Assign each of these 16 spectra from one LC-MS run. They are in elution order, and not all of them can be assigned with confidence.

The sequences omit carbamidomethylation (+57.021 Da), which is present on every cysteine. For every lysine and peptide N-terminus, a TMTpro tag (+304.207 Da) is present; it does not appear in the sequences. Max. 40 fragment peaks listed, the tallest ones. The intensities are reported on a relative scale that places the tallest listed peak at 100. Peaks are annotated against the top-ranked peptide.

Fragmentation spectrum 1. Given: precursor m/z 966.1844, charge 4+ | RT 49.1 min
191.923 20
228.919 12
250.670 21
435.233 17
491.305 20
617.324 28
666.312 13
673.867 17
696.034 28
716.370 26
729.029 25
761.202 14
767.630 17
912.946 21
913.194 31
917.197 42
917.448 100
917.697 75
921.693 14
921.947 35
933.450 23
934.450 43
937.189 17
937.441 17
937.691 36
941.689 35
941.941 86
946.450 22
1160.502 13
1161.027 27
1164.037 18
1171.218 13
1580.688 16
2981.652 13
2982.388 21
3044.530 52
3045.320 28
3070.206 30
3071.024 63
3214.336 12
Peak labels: {"b5-H3PO4(2+)": 435.23, "b8-H3PO4(2+)": 617.32, "b8(2+)": 666.31, "b9-H3PO4(2+)": 673.87, "y6": 716.37, "parent-H3PO4(4+)": 941.69, "parent-H3PO4(4+)+i": 941.94, "y21-H3PO4(2+)": 1160.50, "y14": 1580.69}
First choice: RHSS[+79.9663]DINHLVTQGRES[+79.9663]PEGSYTDDANQEVR
P(correct): 0.30
Lower-ranked matches: RHS[+79.9663]SDINHLVTQGRES[+79.9663]PEGSYTDDANQEVR (0.20)
Measured neutral mass: 3860.708 Da

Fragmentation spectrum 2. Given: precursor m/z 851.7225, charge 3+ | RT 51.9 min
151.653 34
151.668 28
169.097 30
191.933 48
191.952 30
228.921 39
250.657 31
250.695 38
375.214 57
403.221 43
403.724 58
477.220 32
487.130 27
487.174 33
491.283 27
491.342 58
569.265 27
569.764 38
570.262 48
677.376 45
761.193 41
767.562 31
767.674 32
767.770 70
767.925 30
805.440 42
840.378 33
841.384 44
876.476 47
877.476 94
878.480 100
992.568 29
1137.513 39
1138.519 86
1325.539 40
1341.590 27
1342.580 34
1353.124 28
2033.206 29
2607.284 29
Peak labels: {"b2": 491.28, "b4": 677.38, "b6": 805.44, "b7": 876.48}
First choice: ADSVAGAIQSDPAEGSQES[+79.9663]HGR
P(correct): 0.45
Lower-ranked matches: ADSVAGAIQSDPAEGS[+79.9663]QESHGR (0.10)
Measured neutral mass: 2552.146 Da

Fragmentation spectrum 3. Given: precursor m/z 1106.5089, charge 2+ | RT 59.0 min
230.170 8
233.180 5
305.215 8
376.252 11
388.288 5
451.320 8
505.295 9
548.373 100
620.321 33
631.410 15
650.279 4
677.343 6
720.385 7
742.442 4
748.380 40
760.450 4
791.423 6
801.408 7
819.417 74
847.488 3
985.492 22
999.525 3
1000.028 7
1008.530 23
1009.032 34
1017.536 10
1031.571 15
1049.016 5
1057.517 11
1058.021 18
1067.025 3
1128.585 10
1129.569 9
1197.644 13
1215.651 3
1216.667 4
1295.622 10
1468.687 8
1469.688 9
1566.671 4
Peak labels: {"cleaved tag": 305.22, "b1": 376.25, "y1": 451.32, "b2": 505.30, "y2": 548.37, "b3": 620.32, "y3-H3PO4": 631.41, "b4": 677.34, "a5": 720.39, "b5": 748.38, "y4-H3PO4": 760.45, "a6": 791.42, "b6-H2O": 801.41, "b6": 819.42, "y5-H3PO4": 847.49, "b8-H3PO4": 985.49, "y7-H3PO4": 1031.57, "parent-H3PO4(2+)": 1057.52, "parent-H3PO4(2+)+i": 1058.02, "y9-H3PO4": 1295.62, "b13-H3PO4": 1566.67}
First choice: AEDGAAPS[+79.9663]PSSET[+79.9663]PK
P(correct): 0.95
Measured neutral mass: 2211.003 Da

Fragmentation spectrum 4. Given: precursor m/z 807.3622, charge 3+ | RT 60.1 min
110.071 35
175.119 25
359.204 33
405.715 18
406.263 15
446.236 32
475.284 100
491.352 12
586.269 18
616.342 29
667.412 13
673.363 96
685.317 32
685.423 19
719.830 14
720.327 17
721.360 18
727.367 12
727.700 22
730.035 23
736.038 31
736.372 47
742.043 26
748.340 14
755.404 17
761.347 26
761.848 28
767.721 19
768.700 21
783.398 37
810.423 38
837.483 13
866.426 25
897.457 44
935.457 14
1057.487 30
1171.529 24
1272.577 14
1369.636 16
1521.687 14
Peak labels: {"immonium H": 110.07, "y1": 175.12, "y3": 359.20, "y8(2+)": 405.72, "b1": 406.26, "y4": 446.24, "b2-H3PO4": 475.28, "y11(2+)": 586.27, "y6": 616.34, "y7": 673.36, "y13(2+)": 685.32, "b4-H3PO4": 685.42, "y14-H3PO4(2+)": 719.83, "y14-H3PO4(2+)+i": 720.33, "a4": 755.40, "b4": 783.40, "y8": 810.42, "y9": 897.46, "y10": 1057.49, "y11": 1171.53, "y12": 1272.58, "y13": 1369.64}
First choice: TS[+79.9663]PLTS[+79.9663]PTNCSHGGLSPSR
P(correct): 0.98
Measured neutral mass: 2419.065 Da

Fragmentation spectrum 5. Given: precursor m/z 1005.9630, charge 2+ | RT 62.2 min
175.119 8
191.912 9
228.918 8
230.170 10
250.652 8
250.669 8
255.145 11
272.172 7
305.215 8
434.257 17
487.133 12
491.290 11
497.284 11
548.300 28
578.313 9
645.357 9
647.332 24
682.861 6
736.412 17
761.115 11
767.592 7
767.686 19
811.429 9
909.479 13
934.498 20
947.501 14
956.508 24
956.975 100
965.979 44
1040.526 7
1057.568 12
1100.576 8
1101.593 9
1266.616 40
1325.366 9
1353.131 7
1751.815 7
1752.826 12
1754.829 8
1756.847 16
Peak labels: {"y1": 175.12, "y2-NH3": 255.15, "y2": 272.17, "cleaved tag": 305.22, "b3": 578.31, "b4-H3PO4": 647.33, "y9": 909.48, "parent-H3PO4(2+)": 956.98, "y10": 1040.53, "y12": 1266.62}
First choice: GSES[+79.9663]PEMGPEVSPAPR
P(correct): 0.90
Measured neutral mass: 2009.911 Da

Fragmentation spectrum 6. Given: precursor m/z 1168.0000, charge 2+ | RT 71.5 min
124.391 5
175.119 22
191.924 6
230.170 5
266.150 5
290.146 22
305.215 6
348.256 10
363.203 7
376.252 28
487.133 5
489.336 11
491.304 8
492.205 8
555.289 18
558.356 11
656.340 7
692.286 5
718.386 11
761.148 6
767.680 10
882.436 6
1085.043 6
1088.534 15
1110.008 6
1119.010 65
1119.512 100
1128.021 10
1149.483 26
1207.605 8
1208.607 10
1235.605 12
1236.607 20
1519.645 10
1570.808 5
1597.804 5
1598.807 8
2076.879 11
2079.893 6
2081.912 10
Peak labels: {"y1": 175.12, "y2": 290.15, "cleaved tag": 305.22, "a1": 348.26, "b1": 376.25, "b2": 489.34, "y4": 492.21, "b3-H3PO4": 558.36, "b3": 656.34, "y6": 692.29, "b4-H3PO4": 718.39, "b8-H3PO4": 1088.53, "parent-H3PO4(2+)": 1119.01, "parent-H3PO4(2+)+i": 1119.51, "y10": 1149.48, "y14": 1519.65}
First choice: AIS[+79.9663]CPSGEPCSLAESDDR
P(correct): 0.99
Measured neutral mass: 2333.985 Da

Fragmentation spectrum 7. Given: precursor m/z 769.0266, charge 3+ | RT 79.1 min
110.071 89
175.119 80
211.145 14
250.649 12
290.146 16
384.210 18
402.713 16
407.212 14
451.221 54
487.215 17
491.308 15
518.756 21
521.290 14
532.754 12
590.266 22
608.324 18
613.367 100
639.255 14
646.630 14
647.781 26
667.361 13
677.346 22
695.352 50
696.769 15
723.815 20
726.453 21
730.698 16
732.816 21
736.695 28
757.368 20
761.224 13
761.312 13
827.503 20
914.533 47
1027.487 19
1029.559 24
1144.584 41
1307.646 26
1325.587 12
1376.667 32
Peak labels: {"immonium H": 110.07, "y1": 175.12, "int. LP": 211.15, "y2": 290.15, "b5-H2O(2+)": 407.21, "y5": 613.37, "b4-NH3": 677.35, "y6": 726.45, "y13-H3PO4(2+)": 757.37, "y7": 827.50, "y8": 914.53, "y9": 1029.56, "y10": 1144.58, "y11": 1307.65, "y12-H3PO4": 1376.67}
First choice: SQSSHS[+79.9663]YDDSTLPLIDR
P(correct): 0.45
Lower-ranked matches: S[+79.9663]QSSHSYDDSTLPLIDR (0.30); SQSS[+79.9663]HSYDDSTLPLIDR (0.15); SQS[+79.9663]SHSYDDSTLPLIDR (0.10)
Measured neutral mass: 2304.058 Da

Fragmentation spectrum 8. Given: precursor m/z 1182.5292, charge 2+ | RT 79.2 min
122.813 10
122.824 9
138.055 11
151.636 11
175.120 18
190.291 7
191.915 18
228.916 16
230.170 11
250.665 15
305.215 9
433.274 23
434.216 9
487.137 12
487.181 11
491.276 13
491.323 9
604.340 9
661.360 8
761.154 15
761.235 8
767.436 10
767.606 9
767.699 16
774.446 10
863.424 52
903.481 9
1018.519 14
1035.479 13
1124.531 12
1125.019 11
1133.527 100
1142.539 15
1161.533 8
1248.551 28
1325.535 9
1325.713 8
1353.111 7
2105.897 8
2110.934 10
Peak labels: {"y1": 175.12, "cleaved tag": 305.22, "b1": 433.27, "y3": 434.22, "b3": 604.34, "b4": 661.36, "b5": 774.45, "y7": 863.42, "b6": 903.48, "b7": 1018.52, "y9": 1035.48, "parent-H3PO4(2+)": 1133.53, "y12-H3PO4": 1248.55}
First choice: QNGGLEDSGS[+79.9663]GDGQMLCVR
P(correct): 0.75
Lower-ranked matches: QNGGLEDS[+79.9663]GSGDGQMLCVR (0.15)
Measured neutral mass: 2363.044 Da

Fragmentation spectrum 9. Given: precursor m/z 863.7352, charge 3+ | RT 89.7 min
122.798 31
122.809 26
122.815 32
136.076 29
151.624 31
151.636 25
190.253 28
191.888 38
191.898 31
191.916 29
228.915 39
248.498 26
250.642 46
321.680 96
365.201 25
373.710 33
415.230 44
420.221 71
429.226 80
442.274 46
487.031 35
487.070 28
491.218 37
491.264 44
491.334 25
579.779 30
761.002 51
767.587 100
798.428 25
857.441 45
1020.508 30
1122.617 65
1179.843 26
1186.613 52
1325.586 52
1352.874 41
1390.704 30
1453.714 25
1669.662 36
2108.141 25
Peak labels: {"immonium Y": 136.08, "b3(2+)": 321.68, "b4(2+)": 365.20, "b5-H2O(2+)": 420.22, "b5(2+)": 429.23, "b1": 442.27, "b5": 857.44, "b6": 1020.51, "y10-CH4SO": 1122.62, "y10": 1186.61}
First choice: HAESQYSS[+79.9663]EPDSELLM[+15.9949]LPR
P(correct): 0.50
Lower-ranked matches: HAESQYS[+79.9663]SEPDSELLM[+15.9949]LPR (0.30); HAESQY[+79.9663]SSEPDSELLM[+15.9949]LPR (0.05)
Measured neutral mass: 2588.184 Da

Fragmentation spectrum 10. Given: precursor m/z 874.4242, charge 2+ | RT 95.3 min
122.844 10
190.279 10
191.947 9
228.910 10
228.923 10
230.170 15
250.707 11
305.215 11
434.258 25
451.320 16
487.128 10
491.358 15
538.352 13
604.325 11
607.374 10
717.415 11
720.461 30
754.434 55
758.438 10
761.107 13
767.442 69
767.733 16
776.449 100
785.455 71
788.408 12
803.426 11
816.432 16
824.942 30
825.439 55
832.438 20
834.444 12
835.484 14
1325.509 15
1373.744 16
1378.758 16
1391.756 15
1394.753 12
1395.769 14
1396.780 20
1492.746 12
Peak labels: {"cleaved tag": 305.22, "b1": 434.26, "y1": 451.32, "y2": 538.35, "b3-H3PO4": 604.33, "y3-H3PO4": 607.37, "b4-H3PO4": 717.42, "y4-H3PO4": 720.46, "parent-H3PO4(2+)": 825.44, "b5-H3PO4": 832.44, "y5-H3PO4": 835.48}
First choice: ET[+79.9663]SLDIS[+79.9663]SK
P(correct): 0.50
Lower-ranked matches: ETS[+79.9663]LDIS[+79.9663]SK (0.45)
Measured neutral mass: 1746.834 Da

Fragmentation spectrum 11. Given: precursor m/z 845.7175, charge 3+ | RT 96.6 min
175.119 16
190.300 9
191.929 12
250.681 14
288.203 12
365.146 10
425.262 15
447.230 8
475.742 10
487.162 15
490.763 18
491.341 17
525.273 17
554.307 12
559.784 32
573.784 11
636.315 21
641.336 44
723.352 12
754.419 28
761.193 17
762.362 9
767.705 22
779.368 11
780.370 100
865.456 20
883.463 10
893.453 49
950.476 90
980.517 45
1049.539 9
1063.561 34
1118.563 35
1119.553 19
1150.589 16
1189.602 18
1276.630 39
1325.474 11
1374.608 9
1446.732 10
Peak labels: {"y1": 175.12, "y2": 288.20, "y3": 425.26, "y8(2+)": 490.76, "y9-H3PO4(2+)": 525.27, "y4": 554.31, "b3": 636.32, "y5": 641.34, "b4": 723.35, "y6": 754.42, "b5-H2O": 762.36, "b5": 780.37, "y7-H2O": 865.46, "y7": 883.46, "b6": 893.45, "b7": 950.48, "y8": 980.52, "y9-H3PO4": 1049.54, "b8": 1063.56, "b9": 1150.59, "y12-H3PO4": 1374.61}
First choice: SEDSGIGLSAS[+79.9663]S[+79.9663]PELSEHLR
P(correct): 0.95
Measured neutral mass: 2534.131 Da

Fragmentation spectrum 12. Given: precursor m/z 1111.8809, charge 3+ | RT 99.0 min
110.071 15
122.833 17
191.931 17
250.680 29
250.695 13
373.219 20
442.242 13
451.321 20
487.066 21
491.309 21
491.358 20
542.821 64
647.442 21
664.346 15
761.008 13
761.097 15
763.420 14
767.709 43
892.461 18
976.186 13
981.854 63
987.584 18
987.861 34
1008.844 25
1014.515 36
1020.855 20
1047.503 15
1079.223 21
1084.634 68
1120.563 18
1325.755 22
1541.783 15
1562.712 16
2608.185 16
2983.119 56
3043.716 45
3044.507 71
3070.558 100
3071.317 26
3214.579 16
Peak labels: {"immonium H": 110.07, "y1": 451.32, "y7(2+)": 542.82, "y3": 647.44, "b3": 664.35, "b4": 763.42, "b5": 892.46, "y6": 987.58, "parent-H3PO4(3+)": 1079.22, "y7": 1084.63, "b7": 1120.56, "b11-H3PO4": 1562.71}
First choice: TEEVEVES[+79.9663]EEDPILEHPPENPVK
P(correct): 0.90
Measured neutral mass: 3332.621 Da

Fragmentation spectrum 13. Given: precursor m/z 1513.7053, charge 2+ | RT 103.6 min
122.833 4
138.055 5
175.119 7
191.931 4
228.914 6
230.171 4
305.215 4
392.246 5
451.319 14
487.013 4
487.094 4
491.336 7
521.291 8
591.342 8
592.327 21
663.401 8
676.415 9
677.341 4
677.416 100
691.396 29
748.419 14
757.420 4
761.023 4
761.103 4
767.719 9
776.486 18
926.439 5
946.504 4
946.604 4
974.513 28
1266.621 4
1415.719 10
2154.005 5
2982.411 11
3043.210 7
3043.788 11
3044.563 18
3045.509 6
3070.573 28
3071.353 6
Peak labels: {"cleaved tag": 305.22, "b1": 392.25, "y1": 451.32, "b2": 521.29, "b3": 592.33, "a4": 663.40, "y3": 677.42, "b4": 691.40, "b5": 748.42, "y4": 776.49, "b7": 974.51}
First choice: SEAVGPEPGS[+79.9663]SGEETS[+79.9663]DAVVPEK
P(correct): 0.25
Lower-ranked matches: SEAVGPEPGSS[+79.9663]GEETS[+79.9663]DAVVPEK (0.20); SEAVGPEPGS[+79.9663]SGEET[+79.9663]SDAVVPEK (0.10); SEAVGPEPGSSGEET[+79.9663]S[+79.9663]DAVVPEK (0.10)
Measured neutral mass: 3025.396 Da

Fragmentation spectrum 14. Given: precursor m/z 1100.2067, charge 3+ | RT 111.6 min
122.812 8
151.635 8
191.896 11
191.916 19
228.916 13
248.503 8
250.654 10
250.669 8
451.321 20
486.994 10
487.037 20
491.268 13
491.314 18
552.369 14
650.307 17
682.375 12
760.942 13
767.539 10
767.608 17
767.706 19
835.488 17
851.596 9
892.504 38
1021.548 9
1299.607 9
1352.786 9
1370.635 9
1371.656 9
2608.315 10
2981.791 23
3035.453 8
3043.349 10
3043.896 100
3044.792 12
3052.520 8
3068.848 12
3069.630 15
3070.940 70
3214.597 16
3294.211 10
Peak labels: {"y1": 451.32, "y2": 552.37, "b3": 682.38, "y5": 835.49, "y6": 892.50, "y7": 1021.55, "b9": 1299.61, "b10": 1370.64}
First choice: ETFASDTNEALAS[+79.9663]LDEAQEGPGETK
P(correct): 0.90
Measured neutral mass: 3297.598 Da

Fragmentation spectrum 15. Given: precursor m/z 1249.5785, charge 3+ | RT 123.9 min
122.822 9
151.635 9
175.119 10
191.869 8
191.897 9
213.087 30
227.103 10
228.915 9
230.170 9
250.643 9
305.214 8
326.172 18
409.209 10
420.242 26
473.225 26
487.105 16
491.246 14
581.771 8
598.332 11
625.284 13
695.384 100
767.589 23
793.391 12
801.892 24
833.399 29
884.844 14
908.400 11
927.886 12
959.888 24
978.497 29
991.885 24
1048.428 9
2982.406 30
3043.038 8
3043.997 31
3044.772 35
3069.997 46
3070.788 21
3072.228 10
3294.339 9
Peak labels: {"y1": 175.12, "cleaved tag": 305.21, "int. PPVD": 409.21, "b1": 420.24, "y6": 598.33, "int. PPVDSE": 625.28, "y7": 695.38, "y16(2+)": 801.89, "b5": 833.40, "y10": 978.50}
First choice: DPDSNPYS[+79.9663]LLDTSEPEPPVDSEPGEPPPASAR
P(correct): 0.45
Lower-ranked matches: DPDSNPY[+79.9663]SLLDTSEPEPPVDSEPGEPPPASAR (0.10)
Measured neutral mass: 3745.714 Da

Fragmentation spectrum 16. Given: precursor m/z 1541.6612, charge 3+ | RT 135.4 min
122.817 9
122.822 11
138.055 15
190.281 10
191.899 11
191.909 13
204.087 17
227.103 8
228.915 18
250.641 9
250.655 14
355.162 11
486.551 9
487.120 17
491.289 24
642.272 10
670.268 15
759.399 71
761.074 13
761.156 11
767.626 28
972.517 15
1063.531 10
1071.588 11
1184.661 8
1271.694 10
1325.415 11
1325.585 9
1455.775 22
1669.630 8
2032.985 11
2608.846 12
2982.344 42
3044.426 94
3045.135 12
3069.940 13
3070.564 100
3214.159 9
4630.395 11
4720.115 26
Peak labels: {"y7": 759.40, "y9": 972.52, "y10": 1071.59, "y11": 1184.66, "y12": 1271.69, "y14": 1455.78}
First choice: DETEY[+79.9663]EYS[+79.9663]GSEEEEEEVPEQEGEPSSIVNVPGESTLR
P(correct): 0.15
Lower-ranked matches: DETEY[+79.9663]EYSGS[+79.9663]EEEEEEVPEQEGEPSSIVNVPGESTLR (0.10); DETEY[+79.9663]EY[+79.9663]SGSEEEEEEVPEQEGEPSSIVNVPGESTLR (0.10); DET[+79.9663]EY[+79.9663]EYSGSEEEEEEVPEQEGEPSSIVNVPGESTLR (0.05)
Measured neutral mass: 4621.962 Da

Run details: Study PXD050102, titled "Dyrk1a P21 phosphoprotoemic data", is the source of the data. The specimen is from Mus musculus. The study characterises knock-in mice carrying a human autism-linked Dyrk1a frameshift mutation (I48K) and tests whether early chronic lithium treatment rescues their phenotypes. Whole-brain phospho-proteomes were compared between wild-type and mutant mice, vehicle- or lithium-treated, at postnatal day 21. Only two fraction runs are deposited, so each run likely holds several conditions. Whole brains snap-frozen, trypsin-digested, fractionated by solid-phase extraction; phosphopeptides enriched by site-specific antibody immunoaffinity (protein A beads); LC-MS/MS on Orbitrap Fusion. Experimental condition: material: whole brain; time: postnatal day 21; extract: phosphopeptide immunoaffinity enrichment. Cleaved with trypsin. Run on Orbitrap Fusion, fragmented with HCD.